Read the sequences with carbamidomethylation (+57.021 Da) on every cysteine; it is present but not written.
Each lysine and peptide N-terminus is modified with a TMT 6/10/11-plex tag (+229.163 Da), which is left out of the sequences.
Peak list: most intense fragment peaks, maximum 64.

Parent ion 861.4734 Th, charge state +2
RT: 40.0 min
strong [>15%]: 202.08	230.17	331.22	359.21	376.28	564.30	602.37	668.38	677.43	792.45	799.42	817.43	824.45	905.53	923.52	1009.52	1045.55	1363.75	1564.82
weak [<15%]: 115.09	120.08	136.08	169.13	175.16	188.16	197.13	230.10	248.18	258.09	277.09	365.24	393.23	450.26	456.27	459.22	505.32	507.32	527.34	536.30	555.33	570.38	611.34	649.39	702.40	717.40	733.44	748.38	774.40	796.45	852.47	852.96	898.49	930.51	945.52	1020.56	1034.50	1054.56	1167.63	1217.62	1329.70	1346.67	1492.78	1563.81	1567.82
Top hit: YGNLFVMYEK
Estimated confidence: secure
Elemental formula: C76[13C]8H126N14[15N]2O20S
Calculated mass: 1720.9264 Da
Mass error: +3.4 ppm
Explained intensity: 37%
Cleavages seen: 8 of 9
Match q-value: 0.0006
Order taken from the database: L4-F5
What each peak is: imm. F (120.08); imm. Y (136.08); whole tag (230.17); a1 (365.24); y1 (376.28); b1 (393.23); b2 (450.26); y2 (505.32); a3 (536.30); b3 (564.30); y3 (668.38); a5 (796.45); y4 (799.42); b5 (824.45); precursor-H2O^2+ (852.47); precursor-NH3^2+ (852.96); y5 (898.49); b6 (923.52); b7 (1054.56); b8 (1217.62); y9 (1329.70); b9 (1346.67)

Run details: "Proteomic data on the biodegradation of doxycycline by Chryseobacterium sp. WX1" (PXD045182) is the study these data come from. Sample organism: Chryseobacterium sp. P567. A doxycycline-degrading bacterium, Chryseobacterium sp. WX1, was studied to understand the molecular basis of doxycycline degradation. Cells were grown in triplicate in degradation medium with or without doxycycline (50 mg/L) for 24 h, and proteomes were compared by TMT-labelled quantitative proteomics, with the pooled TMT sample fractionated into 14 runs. Sample details: strain: WX1; material: cells; time: 24 h; medium: doxycycline degradation medium. Digestion was done with trypsin. Measured on Orbitrap Exploris 480 (HCD).